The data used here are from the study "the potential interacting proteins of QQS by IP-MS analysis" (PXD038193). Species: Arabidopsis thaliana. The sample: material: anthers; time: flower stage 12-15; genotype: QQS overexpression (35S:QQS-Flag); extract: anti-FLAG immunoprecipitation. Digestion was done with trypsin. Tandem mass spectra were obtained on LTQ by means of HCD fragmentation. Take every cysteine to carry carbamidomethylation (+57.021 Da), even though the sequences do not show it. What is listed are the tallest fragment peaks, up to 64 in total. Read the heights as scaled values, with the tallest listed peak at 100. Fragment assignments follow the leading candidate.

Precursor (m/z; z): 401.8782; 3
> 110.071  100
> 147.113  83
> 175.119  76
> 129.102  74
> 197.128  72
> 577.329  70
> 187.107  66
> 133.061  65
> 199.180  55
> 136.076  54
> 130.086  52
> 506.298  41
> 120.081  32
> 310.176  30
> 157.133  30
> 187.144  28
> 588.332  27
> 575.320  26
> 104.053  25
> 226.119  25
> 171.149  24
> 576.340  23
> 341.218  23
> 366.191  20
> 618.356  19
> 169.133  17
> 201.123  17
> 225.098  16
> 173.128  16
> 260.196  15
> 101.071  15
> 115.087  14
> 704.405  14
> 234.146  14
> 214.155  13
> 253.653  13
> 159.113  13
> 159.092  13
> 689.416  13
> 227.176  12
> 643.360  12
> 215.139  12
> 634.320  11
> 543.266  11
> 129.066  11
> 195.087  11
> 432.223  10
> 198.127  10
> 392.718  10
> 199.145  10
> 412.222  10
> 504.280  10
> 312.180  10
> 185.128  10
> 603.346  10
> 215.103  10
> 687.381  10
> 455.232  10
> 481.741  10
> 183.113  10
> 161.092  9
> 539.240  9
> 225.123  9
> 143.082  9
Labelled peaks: y1 at 147.11 | y2 at 310.18 | y4 at 506.30 | y4++ at 253.65 | y5 at 643.36 | y8++ at 481.74 | y1-H2O at 129.10 | y1-NH3 at 130.09 | b2-NH3 at 225.12 | b4-H2O at 412.22 | b5-H2O at 543.27 | a1 at 101.07 | a2 at 214.16 | Imm-M at 104.05 | Imm-H at 110.07 | Imm-Y at 136.08
Best hit: QLSTMHPVYK (prob. 0.99)
Mods: none | Chemical formula: C54H86N14O15S | Calculated mass: 1202.6118 Da | Explained intensity: 34% | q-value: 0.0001 | Neutral mass: 1202.613 Da | Residues whose order the peaks leave open: Q1-L2, S3-M5, P7-V8